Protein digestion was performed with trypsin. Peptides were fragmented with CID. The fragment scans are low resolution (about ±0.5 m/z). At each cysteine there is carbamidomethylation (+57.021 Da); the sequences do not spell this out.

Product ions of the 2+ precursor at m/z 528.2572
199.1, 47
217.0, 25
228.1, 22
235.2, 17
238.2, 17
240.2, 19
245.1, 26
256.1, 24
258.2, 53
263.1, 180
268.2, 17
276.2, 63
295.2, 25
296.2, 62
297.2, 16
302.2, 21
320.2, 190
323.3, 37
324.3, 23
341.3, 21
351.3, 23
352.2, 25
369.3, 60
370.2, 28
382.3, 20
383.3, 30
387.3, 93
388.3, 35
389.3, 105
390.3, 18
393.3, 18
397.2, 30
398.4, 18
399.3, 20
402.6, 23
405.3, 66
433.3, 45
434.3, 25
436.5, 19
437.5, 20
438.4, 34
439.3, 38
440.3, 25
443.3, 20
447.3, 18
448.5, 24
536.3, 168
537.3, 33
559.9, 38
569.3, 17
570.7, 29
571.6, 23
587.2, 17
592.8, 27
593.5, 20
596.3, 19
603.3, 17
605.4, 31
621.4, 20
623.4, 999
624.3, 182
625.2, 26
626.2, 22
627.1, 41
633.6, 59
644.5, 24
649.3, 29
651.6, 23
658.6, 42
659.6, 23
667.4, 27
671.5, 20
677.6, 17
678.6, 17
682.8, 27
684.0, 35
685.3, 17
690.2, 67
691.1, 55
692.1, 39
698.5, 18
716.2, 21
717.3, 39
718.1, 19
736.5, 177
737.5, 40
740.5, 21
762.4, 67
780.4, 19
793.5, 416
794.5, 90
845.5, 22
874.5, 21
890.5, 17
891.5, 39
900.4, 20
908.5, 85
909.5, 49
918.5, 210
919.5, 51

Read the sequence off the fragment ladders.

The precursor is at m/z 528.2572, its charge is 2+, and its neutral mass is 1054.500 Da.

y ions in order from the C-terminus, measured from water plus a proton (19.018):
y2 276.2: +257.2 = a gap that may be A + W, or C(+57.02) + P, or E + K/Q, or R + T (this step gives no order)
y3 389.3: +113.1 = L/I
y4 536.3: +147.0 = F
y5 623.4: +87.1 = S
y6 736.5: +113.1 = L/I
y7 793.5: +57.0 = G
y8 908.5: +115.0 = D
Final y -> MH+: 147.0 = perhaps F, or M(+15.99)

From a start of one proton (1.007), the b ions read from the N-terminal end:
b2 263.1: +262.1 = a gap that may be D + F, or D + M(+15.99), or M + M, or V + Y (this step gives no order)
b3 320.2: +57.1 = G
b4 433.3: +113.1 = L/I
b6 667.4: +234.1 = a gap that may be A + Y, or F + S, or H + P, or M(+15.99) + S (this step gives no order)
Taking water and the last b ion from MH+ leaves 370.1 = an open gap

Together the steps give [147.0 Da]DGLSFL[257.2 Da], with each open stretch written as its mass. L stands for leucine or isoleucine, which have the same mass.

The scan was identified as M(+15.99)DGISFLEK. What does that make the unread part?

147.0: M(+15.99), 147.035 by calculation
257.2: EK, 257.138 by calculation
Peptide mass: 1054.500 Da (calculated).

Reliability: secure
Assignments:
  276.2 y2
  389.3 y3
  536.3 y4
  623.4 y5
  736.5 y6
  793.5 y7
  908.5 y8
  263.1 b2
  320.2 b3
  433.3 b4
  667.4 b6
  258.2 y2-H2O
  605.4 y5-H2O
  245.1 b2-H2O
  649.3 b6-H2O
  762.4 b7-H2O
  390.3 y3 M+1
  537.3 y4 M+1
  624.3 y5 M+1
  737.5 y6 M+1
  794.5 y7 M+1